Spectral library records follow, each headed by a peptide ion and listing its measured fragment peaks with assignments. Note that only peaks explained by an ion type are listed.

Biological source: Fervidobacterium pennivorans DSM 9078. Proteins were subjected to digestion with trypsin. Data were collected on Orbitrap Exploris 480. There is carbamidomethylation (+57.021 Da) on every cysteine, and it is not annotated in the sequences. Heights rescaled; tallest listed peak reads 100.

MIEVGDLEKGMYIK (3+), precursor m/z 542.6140
129.102[100] "y1-H2O"
130.086[17] "y1-NH3"
136.076[35] "immonium Y"
147.112[31] "y1"
217.137[94] "a2"
245.131[14] "b2"
260.197[9] "y2"
272.124[9] "VGD internal"
286.140[18] "EVG internal"
385.209[11] "VGDL internal"
577.299[13] "y10 2+"
611.320[10] "y5"
626.830[13] "y11 2+"
682.355[9] "y12-H2O 2+"
682.846[9] "y12-NH3 2+"
739.413[10] "y6"
868.458[10] "y7"
981.536[7] "y8"
1153.586[20] "y10"
Reliability: 0.99

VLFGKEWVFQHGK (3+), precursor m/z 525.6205
120.081[100] "immonium F"
129.102[51] "y1-H2O"
159.092[6] "immonium W"
185.165[53] "a2"
186.124[22] "y2-H2O"
204.134[10] "y2"
213.159[15] "b2"
333.191[4] "FGK internal"
341.193[20] "y3"
444.224[6] "KEW internal"
452.226[5] "y4-NH3"
462.232[9] "FGKE internal"
608.319[6] "y10 2+"
616.318[17] "y5"
681.853[17] "y11 2+"
715.389[11] "y6"
738.394[6] "y12 2+"
901.471[15] "y7"
1012.499[5] "y8-H2O"
1030.511[15] "y8"
Reliability: 0.99

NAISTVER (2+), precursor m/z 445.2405
157.133[14] "AI-CO internal"
158.092[69] "a2"
169.061[3] "b2-NH3"
173.128[5] "IS-CO internal"
175.119[24] "y1"
185.128[13] "AI internal"
186.087[50] "b2"
201.123[7] "IS internal"
229.119[2] "VE internal"
281.162[3] "b3-H2O"
282.145[6] "b3-NH3"
287.134[5] "y2-NH3"
299.172[14] "b3"
304.163[4] "y2"
386.204[3] "b4"
403.230[7] "y3"
504.277[15] "y4"
573.303[3] "y5-H2O"
574.288[2] "y5-NH3"
591.309[100] "y5"
686.380[3] "y6-H2O"
704.393[59] "y6"
775.426[9] "y7"
Reliability: 0.99